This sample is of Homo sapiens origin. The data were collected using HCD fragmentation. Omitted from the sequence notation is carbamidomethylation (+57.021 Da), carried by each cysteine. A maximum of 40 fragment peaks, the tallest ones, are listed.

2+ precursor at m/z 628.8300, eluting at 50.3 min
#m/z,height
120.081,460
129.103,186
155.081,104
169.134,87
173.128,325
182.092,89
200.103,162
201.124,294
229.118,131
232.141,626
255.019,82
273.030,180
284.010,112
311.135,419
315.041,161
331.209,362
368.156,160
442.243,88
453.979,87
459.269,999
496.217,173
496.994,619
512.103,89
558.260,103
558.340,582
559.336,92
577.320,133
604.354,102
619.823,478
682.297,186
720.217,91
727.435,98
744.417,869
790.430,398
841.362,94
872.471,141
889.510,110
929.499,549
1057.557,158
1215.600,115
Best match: QAQGQWVQVGR (confidence 99%)
Mods: none
Elemental formula: C54H85N19O16
Error: +2.6 ppm
Share of listed intensity explained: 59%
Backbone bonds with an ion: 8 of 10
Taxon: Homo sapiens
Neutral mass: 1255.645 Da
Order taken from the database: Q1-A2, G10-R11
Peaks accounted for:
b2-H2O 182.09
b2 200.10
y2 232.14
b3-NH3 311.14
y3 331.21
b4-NH3 368.16
y4-NH3 442.24
y4 459.27
b5-NH3 496.22
y5 558.34
p-H2O 2+ 619.82
b6-NH3 682.30
y6 744.42
y7 872.47
y8 929.50
y9 1057.56